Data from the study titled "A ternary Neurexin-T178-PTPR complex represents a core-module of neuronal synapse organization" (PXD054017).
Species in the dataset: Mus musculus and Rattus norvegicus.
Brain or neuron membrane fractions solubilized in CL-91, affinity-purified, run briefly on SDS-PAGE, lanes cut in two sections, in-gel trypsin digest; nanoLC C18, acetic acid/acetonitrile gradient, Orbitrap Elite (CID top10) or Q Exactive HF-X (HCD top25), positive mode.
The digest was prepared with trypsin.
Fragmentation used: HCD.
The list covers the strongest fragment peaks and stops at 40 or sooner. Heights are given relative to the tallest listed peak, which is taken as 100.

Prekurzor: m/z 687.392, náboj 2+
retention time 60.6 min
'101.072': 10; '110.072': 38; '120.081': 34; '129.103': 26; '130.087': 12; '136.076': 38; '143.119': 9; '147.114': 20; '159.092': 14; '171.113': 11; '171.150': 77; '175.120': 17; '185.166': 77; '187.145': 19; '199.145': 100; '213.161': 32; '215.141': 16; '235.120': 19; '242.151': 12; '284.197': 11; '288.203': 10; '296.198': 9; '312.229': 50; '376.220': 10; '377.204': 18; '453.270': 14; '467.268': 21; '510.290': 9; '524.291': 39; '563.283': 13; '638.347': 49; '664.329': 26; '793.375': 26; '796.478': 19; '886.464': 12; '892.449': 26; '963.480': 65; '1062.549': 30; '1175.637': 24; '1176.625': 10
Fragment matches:
147.11 → y1+
377.20 → y3+
563.28 → y4+
664.33 → y5+
793.38 → y6+
892.45 → y7+
963.48 → y8+
1062.55 → y9+
1175.64 → y10+
199.15 → b2+
312.23 → b3+
129.10 → y1-H2O+
130.09 → y1-NH3+
171.15 → a2+
143.12 → internal-VA-CO
171.11 → internal-VA
185.17 → internal-VL-CO
213.16 → internal-VL
284.20 → internal-LVA
159.09 → imm(W)
Call: VVLVAVETWTEK
Conf.: 99%
Modified residues: none | Molecular formula: C64H104N14O19 | Bonds covered: 9 of 11 | Observed mass: 1372.769 Da